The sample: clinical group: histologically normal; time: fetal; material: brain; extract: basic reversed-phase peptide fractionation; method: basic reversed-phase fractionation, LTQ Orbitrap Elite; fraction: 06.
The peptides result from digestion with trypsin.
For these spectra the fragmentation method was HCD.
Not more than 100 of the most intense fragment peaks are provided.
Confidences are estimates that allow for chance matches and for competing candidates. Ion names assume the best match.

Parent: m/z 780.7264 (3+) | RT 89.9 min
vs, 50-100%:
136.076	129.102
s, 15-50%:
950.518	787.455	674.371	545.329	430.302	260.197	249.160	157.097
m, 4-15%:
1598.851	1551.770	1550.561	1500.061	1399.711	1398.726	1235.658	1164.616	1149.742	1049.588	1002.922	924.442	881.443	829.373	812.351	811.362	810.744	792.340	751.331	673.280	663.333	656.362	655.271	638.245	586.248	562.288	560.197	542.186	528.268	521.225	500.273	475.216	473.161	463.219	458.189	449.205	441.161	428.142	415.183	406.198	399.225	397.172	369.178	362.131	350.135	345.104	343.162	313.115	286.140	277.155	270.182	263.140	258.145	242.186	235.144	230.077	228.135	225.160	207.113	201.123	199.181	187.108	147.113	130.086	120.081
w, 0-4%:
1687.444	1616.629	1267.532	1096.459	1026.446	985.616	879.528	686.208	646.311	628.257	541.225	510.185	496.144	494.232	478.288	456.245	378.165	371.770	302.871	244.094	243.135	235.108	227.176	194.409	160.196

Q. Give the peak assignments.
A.
y1: 147.11
y2: 260.20
y4: 430.30
y5: 545.33
y6: 674.37
y7: 787.46
y8: 950.52
y9: 1049.59
y10: 1164.62
y11: 1235.66
y12: 1398.73
b1: 157.10
b2: 270.18
b7: 829.37
y1-NH3: 130.09
y6-H2O: 656.36
b7-H2O: 811.36
b7-NH3: 812.35
b8-H2O: 924.44
a1: 129.10
a2: 242.19
internal LI-CO: 199.18
internal SL: 201.12
internal YA-CO: 207.11
internal LI: 227.18
internal IN: 228.14
internal ND: 230.08
internal YA: 235.11
internal VY-CO: 235.14
internal LE: 243.14
internal DQ: 244.09
internal LY-CO: 249.16
internal VY: 263.14
internal LY: 277.16
internal ADV: 286.14
internal IND: 343.16
internal NDD: 345.10
internal YAD: 350.14
internal DVY: 378.17
internal DGLI: 399.23
internal YLE: 406.20
internal LEDG: 415.18
internal YADV: 449.21
internal INDD: 458.19
internal LYAD: 463.22
internal NDDQ: 473.16
internal YLED: 521.23
imm. Y: 136.08

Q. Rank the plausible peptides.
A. [Carbamyl]-IINDDQSLYADVYLEDGLIK (prob. 0.99)

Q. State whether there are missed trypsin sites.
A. No missed sites.

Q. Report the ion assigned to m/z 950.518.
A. Ion y8 is the peak at m/z 950.518: the last 8 residues (YLEDGLIK), charge 1+.

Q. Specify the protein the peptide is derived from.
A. Dihydropyrimidinase-related protein 1 (CRMP1, Q14194), residues 24 to 43.

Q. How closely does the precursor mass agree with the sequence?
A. Taking 780.7250 as the calculated m/z, the error equals +1.7 ppm.